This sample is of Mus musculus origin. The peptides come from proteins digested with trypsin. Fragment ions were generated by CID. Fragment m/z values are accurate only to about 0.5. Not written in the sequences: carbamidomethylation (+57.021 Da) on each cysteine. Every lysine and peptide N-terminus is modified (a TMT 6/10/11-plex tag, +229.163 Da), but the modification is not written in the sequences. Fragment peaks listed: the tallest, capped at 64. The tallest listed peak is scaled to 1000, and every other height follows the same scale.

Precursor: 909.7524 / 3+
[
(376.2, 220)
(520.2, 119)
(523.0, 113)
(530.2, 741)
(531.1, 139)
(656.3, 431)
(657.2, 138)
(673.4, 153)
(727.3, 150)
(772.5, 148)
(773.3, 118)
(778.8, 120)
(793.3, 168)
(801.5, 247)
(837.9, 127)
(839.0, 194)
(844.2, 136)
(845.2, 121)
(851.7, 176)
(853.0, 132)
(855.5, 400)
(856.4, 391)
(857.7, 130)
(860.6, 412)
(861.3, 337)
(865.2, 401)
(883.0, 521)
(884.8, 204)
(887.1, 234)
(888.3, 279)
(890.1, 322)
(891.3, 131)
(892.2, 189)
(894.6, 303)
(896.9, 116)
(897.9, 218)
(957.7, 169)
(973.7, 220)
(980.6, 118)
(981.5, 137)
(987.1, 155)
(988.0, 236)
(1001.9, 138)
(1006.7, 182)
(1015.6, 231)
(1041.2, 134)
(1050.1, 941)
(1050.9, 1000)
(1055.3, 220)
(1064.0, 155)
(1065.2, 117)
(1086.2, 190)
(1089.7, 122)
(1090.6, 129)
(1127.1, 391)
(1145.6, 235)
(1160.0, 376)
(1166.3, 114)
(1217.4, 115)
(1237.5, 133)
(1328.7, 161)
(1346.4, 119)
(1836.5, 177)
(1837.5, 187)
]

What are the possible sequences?
AAGSGPADTEMEEVFDHGS(ph)PGK (confidence 99%)

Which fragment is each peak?
376.2	y1
530.2	y3
531.1	y3 iso1
656.3	y5-98
657.2	y5-98 iso1
772.5	y12-98^2
778.8	b14-18^2
861.3	b15^2
980.6	y16-98^2
1050.9	b19-98^2
1090.6	b19-18^2
1217.4	b11
1346.4	b12

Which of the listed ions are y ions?
y1 and y3.

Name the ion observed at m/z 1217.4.
The ion observed at m/z 1217.4 is b11. It represents the first 11 residues (AAGSGPADTEM), charge 1+.